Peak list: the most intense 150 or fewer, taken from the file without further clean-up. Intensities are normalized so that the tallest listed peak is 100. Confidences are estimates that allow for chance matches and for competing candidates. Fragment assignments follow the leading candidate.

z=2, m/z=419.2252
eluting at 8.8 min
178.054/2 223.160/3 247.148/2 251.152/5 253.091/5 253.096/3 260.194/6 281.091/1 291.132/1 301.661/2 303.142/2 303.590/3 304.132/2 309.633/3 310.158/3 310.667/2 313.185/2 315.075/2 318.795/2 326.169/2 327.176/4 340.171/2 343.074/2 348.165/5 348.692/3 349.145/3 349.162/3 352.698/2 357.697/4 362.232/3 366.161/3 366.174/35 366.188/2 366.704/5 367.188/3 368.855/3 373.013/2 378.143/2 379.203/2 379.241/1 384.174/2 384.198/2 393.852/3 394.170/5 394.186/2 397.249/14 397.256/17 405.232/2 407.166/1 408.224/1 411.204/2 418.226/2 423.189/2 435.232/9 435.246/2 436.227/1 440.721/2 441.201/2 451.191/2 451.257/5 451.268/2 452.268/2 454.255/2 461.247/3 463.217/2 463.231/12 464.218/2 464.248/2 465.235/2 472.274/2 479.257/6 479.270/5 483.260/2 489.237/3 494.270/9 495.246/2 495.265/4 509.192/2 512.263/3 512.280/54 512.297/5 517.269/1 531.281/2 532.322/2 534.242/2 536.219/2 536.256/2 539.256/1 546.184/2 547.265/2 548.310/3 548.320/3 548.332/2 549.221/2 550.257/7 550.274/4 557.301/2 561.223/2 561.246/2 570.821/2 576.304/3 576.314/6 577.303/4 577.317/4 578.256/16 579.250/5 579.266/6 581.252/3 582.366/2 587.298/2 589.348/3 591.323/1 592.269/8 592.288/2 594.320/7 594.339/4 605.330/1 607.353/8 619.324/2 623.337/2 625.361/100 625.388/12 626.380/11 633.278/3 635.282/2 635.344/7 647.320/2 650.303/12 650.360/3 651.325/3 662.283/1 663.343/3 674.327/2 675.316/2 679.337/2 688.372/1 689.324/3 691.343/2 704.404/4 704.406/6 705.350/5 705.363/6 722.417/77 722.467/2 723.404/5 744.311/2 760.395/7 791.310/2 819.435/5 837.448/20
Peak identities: y2 (260.19), y3 (397.26), y4 (512.28), y5 (625.36), y5 2+ (313.19), y6 (722.42), b3 (326.17), b4 (441.20), b5 (578.26), b6 (691.34), y3-H2O (379.24), y4-H2O (494.27), y4-NH3 (495.25), y5-H2O (607.35), y6-H2O (704.41), b4-H2O (423.19), a5 (550.26), a6 (663.34), parent (837.45), internal DH (253.09), internal IDH (366.17), internal PIDH (463.23), internal IDHI (479.26), internal PIDHI (576.31), internal PIDHI 13C (577.32)
Sequence: DPIDHIK (confidence 99%)
Formula: C37H60N10O12 | Theoretical neutral mass: 836.4392 Da | Precursor error: -4.0 ppm | Matched intensity: 51% | Bonds covered: 6 of 6 | From protein: Pyruvate dehydrogenase E1 component subunit alpha (pdhA, A0A290MWA9) | Residues: 285-291 | Taxon: Caulobacter vibrioides

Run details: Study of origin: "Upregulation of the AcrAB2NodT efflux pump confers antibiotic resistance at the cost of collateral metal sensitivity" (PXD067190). organism=Caulobacter vibrioides. The study asks what physiological cost comes from constitutive upregulation of the AcrAB2NodT efflux pump in a Caulobacter vibrioides tipR deletion mutant, which is sensitive to copper and other transition metals. Whole-cell proteomes of exponential-phase cultures, treated with copper for one hour, were analysed by LC-MS/MS. Conditions of this sample: material: whole cells (total protein fraction). Proteins were digested with trypsin. Instrument of acquisition: timsTOF Pro.